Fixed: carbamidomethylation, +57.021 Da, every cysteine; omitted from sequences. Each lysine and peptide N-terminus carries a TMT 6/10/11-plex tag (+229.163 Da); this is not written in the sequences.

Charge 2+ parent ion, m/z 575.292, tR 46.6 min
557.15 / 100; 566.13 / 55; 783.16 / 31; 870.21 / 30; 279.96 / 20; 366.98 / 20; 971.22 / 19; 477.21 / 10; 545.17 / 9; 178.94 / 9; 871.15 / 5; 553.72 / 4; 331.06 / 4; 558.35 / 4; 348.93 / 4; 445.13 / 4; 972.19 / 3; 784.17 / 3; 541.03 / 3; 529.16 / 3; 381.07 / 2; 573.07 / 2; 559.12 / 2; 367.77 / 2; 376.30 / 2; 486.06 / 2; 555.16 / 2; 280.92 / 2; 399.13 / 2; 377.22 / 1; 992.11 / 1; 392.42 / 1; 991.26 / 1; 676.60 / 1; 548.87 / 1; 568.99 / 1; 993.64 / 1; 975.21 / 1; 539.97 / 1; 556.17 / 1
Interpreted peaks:
* 178.94 = y1
* 279.96 = y2
* 331.06 = b1
* 348.93 = y3-H2O
* 366.98 = y3
* 445.13 = b2
* 545.17 = a3
* 566.13 = parent-H2O++
* 573.07 = b3
* 783.16 = b5
* 784.17 = b5 iso1
* 870.21 = b6
* 871.15 = b6 iso1
* 971.22 = b7
* 972.19 = b7 iso1
Putative peptide: TNQPLSTC - 0.99
Modifications: only the fixed ones
Elemental formula: C44[13C]4H81N12[15N]O17S
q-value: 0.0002
Protein match: Histidine--tRNA ligase, cytoplasmic (Hars1, Q61035)
Location: 502-509
Neutral mass: 1148.569 Da
Order not shown by the fragments: P4-L5

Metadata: Sample: Mus musculus. Proteolysis: trypsin. Fragmentation | CID. Fragment m/z values are accurate only to about 0.5.